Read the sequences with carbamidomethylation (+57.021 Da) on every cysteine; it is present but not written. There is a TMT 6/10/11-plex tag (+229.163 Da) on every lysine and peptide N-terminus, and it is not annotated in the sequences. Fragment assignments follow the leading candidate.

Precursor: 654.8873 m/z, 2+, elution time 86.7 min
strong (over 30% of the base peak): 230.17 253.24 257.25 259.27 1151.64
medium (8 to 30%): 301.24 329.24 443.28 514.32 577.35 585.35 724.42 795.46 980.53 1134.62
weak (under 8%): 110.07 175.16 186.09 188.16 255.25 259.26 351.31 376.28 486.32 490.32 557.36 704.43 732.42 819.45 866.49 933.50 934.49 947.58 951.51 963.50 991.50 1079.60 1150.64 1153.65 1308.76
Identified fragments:
230.17	whole tag
301.24	a1
329.24	b1
376.28	y1
443.28	b2
486.32	a3
490.32	y2
514.32	b3
557.36	a4
577.35	y3
585.35	b4
704.43	a5
724.42	y4
732.42	b5
795.46	y5
819.45	b6
866.49	y6
933.50	b7
963.50	y7-NH3
980.53	y7
1308.76	p
Best match: VNAAFSNK (very high)
Chemical formula: C53[13C]8H99N13[15N]2O16
Calculated monoisotopic mass: 1307.7603 Da
Matched intensity: 40%
Backbone bonds with an ion: 7 of 7
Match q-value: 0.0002
Source protein: Thiaminase-2/PQQC domain-containing protein (MGAL_10B065752, A0A8B6EB99)
Measured neutral mass: 1307.760 Da

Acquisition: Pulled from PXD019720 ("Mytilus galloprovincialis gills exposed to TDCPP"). The sample was obtained from Mytilus galloprovincialis. Conditions of this sample: run type: fraction series; material: gills; mixed conditions: control, solvent control (acetone) and TDCPP 10 µg/L at 7 and 28 days; extract: high pH reversed-phase peptide fraction; fraction: fraction 7. The peptides come from proteins digested with trypsin. Mass spectrometer used: LTQ Orbitrap Elite.